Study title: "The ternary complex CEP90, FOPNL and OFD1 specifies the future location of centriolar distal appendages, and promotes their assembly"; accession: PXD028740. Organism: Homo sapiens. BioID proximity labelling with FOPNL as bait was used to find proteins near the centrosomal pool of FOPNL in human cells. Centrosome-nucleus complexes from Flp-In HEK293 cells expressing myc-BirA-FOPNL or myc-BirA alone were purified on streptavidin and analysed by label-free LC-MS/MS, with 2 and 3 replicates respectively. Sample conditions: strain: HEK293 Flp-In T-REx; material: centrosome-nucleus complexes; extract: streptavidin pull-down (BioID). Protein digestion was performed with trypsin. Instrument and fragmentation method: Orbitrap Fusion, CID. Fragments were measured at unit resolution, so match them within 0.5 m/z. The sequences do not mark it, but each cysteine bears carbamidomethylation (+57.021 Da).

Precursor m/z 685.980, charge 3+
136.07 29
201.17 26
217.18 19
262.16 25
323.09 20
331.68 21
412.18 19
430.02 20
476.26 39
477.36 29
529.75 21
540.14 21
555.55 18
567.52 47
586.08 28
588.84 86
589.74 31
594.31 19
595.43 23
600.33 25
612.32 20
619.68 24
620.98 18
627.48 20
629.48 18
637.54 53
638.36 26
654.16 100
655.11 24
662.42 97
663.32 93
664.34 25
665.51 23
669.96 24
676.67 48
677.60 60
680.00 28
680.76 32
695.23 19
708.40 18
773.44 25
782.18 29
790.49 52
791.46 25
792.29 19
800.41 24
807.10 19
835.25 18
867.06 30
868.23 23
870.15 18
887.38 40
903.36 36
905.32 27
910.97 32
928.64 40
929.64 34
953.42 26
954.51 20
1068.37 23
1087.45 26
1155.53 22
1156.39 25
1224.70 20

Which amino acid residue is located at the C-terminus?
R (arginine).

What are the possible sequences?
* AEPVSQSTTSDYQWDVSR (confident)

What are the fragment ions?
262.16: y2 +SR | 476.26: y4 +DV | 662.42: y5 +W | 790.49: y6 +Q | 953.42: y7 +Y | 1068.37: y8 +D | 1155.53: y9 +S | 928.64: y16^2 | 201.17: b2 +AE | 612.32: b6 | 800.41: b8 +ST | 773.44: y6-NH3 | 594.31: b6-H2O | 595.43: b6-NH3 | 136.07: imm. Y | 791.46: y6 iso1 | 954.51: y7 iso1

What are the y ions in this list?
y2, y4, y5, y6, y7, y8, y9 and y16.

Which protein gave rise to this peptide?
Protein LYRIC (MTDH, Q86UE4), residues 353 to 370.

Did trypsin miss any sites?
It has none.